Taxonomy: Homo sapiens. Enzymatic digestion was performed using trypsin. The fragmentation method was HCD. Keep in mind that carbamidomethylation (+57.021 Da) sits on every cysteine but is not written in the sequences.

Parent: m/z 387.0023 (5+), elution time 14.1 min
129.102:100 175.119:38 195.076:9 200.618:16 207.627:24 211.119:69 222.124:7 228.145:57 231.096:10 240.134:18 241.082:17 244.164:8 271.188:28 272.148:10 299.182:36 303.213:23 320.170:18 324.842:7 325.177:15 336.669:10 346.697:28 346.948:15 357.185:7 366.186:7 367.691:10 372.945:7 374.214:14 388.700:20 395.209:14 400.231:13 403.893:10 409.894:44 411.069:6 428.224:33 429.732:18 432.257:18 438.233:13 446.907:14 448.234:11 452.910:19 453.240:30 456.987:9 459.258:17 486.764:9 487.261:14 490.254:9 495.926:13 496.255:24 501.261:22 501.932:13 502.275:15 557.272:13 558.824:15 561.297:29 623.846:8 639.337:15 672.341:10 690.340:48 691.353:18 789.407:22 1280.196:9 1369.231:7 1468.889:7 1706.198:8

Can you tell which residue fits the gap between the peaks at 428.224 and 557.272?
The peaks are 129.048 apart, matching glutamate (E) with residue mass 129.043.

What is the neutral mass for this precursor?
1929.975 Da [(m/z − 1.00728) × 5].

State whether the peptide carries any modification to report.
Affirmative: deamidation on Q14.

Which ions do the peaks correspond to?
* 175.119 = y1 +R
* 303.213 = y2 +K
* 432.257 = y3 +Q(deam)
* 561.297 = y4 +E
* 690.340 = y5 +E
* 789.407 = y6 +V
* 395.209 = y6 2+
* 459.258 = y7 2+ +K
* 558.824 = y9 2+ +KA
* 501.932 = y12 3+ +EEE
* 228.145 = b2 +AR
* 299.182 = b3 +A
* 428.224 = b4 +E
* 557.272 = b5 +E
* 272.148 = y4-H2O 2+
* 336.669 = y5-H2O 2+
* 211.119 = b2-NH3
* 271.188 = a3
* 400.231 = a4
* 357.185 = internal-RAE

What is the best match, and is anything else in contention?
ARAEEEEKAKVEEQ(deam)KR
Assignment confidence: 99%